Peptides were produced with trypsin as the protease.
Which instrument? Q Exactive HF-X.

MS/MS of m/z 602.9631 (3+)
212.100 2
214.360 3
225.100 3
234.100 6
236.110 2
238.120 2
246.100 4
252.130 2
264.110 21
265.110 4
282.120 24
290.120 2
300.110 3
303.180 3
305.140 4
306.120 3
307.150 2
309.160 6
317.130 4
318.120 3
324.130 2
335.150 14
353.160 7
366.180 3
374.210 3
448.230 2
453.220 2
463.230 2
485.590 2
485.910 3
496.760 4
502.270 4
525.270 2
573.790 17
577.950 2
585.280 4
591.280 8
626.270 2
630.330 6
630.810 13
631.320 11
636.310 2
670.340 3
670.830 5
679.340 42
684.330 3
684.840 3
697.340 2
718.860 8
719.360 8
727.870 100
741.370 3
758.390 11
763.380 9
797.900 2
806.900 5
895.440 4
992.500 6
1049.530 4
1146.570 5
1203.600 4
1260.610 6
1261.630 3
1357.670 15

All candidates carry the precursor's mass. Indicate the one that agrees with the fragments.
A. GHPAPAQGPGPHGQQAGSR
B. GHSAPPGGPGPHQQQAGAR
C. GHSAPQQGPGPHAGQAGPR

Candidate B, GHSAPPGGPGPHQQQAGAR. How many b and y ions match? 1 for A, 23 for B and 7 for C.

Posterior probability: 99%
Annotated peaks:
225.100	int HS
264.110	b3-H2O
282.120	b3
303.180	y3
335.150	b4-H2O
353.160	b4
366.180	int PGGPG
374.210	y4
448.230	y8^2
463.230	int PPGGPG
496.760	y9^2
502.270	y5
525.270	y10^2
573.790	y11^2
630.330	y6
630.810	y13^2
670.830	y14-NH3^2
679.340	y14^2
719.360	y15-NH3^2
727.870	y15^2
741.370	y7-NH3
758.390	y7
763.380	y16^2
797.900	y17-H2O^2
806.900	y17^2
895.440	y8
992.500	y9
1049.530	y10
1146.570	y11
1203.600	y12
1260.610	y13
1357.670	y14